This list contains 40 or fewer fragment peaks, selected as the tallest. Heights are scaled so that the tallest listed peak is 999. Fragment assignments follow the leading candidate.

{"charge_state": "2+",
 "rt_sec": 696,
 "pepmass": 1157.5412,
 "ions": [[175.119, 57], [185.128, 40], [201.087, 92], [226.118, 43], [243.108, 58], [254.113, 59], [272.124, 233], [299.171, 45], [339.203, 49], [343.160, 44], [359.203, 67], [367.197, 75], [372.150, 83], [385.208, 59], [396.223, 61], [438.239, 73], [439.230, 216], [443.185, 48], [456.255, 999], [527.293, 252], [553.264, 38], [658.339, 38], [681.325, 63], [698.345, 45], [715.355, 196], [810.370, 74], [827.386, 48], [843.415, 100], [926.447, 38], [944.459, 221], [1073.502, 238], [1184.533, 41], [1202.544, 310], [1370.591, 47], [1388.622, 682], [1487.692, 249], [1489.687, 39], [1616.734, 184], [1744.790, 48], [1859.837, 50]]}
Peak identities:
  175.119 y1
  359.203 y3
  456.255 y4
  527.293 y5
  658.339 y6
  715.355 y7
  843.415 y8
  944.459 y9
  1073.502 y10
  1202.544 y11
  1388.622 y12
  1487.692 y13
  1616.734 y14
  1744.790 y15
  201.087 b2
  272.124 b3
  385.208 b4
  698.345 b7
  827.386 b8
  439.230 y4-NH3
  1184.533 y11-H2O
  254.113 b3-H2O
  367.197 b4-H2O
  438.239 b5-H2O
  553.264 b6-NH3
  681.325 b7-NH3
  185.128 int(AL)
  243.108 int(NQ)
  299.171 int(LAN)
  372.150 int(NQE)
  443.185 int(ANQE)
Peptide candidates:
1) EAALANQEVWEETQGMAPPSR | 99%
Modified residues: none; Chemical formula: C98H152N28O35S; Monoisotopic mass: 2313.0696 Da; Intensity explained: 92%; Residues the ladder does not order: E1-A2, A5-N6, P19-S20

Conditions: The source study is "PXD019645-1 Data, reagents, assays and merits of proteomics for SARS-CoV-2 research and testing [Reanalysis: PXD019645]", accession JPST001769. Protease for the digest: trypsin. Mass spectrometer: Orbitrap Fusion Lumos.